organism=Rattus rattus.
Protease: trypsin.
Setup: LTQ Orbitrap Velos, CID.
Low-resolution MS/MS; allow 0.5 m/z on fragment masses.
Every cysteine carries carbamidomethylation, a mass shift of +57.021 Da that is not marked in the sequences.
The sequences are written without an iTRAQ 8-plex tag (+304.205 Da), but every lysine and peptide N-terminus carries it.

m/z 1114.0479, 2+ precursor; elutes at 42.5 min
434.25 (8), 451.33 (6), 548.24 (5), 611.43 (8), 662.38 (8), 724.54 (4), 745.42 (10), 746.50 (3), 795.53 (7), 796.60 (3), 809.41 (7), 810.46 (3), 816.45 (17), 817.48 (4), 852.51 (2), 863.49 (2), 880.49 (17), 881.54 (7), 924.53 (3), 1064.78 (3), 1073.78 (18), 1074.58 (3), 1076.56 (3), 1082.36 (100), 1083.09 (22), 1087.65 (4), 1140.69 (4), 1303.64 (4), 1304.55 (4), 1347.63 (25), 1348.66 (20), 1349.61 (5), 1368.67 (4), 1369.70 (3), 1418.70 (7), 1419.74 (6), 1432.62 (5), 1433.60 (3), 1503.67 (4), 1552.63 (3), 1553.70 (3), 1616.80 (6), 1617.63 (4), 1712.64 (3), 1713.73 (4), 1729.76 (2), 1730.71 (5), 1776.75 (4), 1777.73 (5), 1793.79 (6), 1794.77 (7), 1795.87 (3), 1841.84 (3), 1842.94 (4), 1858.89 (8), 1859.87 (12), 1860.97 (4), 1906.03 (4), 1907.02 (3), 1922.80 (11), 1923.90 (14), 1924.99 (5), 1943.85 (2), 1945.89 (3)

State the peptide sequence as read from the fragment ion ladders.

With m/z 1114.0479 and charge 2+, the precursor has a neutral mass of 2226.081 Da.

y ions read from the C-terminal end; the starting point is water plus a proton (19.018):
y1 451.33: +432.31 = K(+304.21)
y2 611.43: +160.10 = C(+57.02)
y3 724.54: +113.11 = L/I
y4 795.53: +70.99 = A
y5 924.53: +129.00 = E
y6 1087.65: +163.12 = Y
y8 1347.63: +259.98 = tentatively E + M, or F + L/I, or L/I + M(+15.99), or P + Y, order unknown
y9 1418.70: +71.07 = A
y? 1793.79: +375.09 = residues not identified by this step
Subtract the last y ion from the whole peptide (MH+): 433.30 = E with the terminal +304.21

b ions read from the N-terminal end; the starting point is a proton (1.007):
b1 434.25: +433.24 = E with the terminal +304.21
b2 548.24: +113.99 = N
b3 662.38: +114.14 = N
b4 809.41: +147.03 = possibly F, or M(+15.99)
b5 880.49: +71.08 = A
b7 1140.69: +260.20 = tentatively E + M, or F + L/I, or L/I + M(+15.99), or P + Y, order unknown
b8 1303.64: +162.95 = Y
b9 1432.62: +128.98 = E
b10 1503.67: +71.05 = A
b11 1616.80: +113.13 = L/I
b12 1776.75: +159.95 = C(+57.02)
Gap between the last b ion and the whole peptide (MH+, less water): 432.33 = K(+304.21)

The steps fix ENN<147.03>A<260.20>YEALCK, where a mass stands for residues that they leave open. Any L could be I.

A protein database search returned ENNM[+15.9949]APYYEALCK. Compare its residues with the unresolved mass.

147.03 = M[+15.9949] (calculated 147.035)
260.20 = PY (calculated 260.116)
Its calculated mass is 2226.091 Da, and the precursor gives 2226.081.

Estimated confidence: 0.99
Fragment matches: 451.33 -> y1; 611.43 -> y2; 724.54 -> y3; 795.53 -> y4; 924.53 -> y5; 1087.65 -> y6; 1347.63 -> y8; 1418.70 -> y9; 1793.79 -> y12; 434.25 -> b1; 548.24 -> b2; 662.38 -> b3; 809.41 -> b4; 880.49 -> b5; 1140.69 -> b7; 1303.64 -> b8; 1432.62 -> b9; 1503.67 -> b10; 1616.80 -> b11; 1776.75 -> b12; 863.49 -> b5-NH3; 852.51 -> a5; 796.60 -> y4 isotope; 810.46 -> b4 isotope; 881.54 -> b5 isotope; 1304.55 -> b8 isotope; 1348.66 -> y8 isotope; 1419.74 -> y9 isotope; 1433.60 -> b9 isotope; 1617.63 -> b11 isotope; 1794.77 -> y12 isotope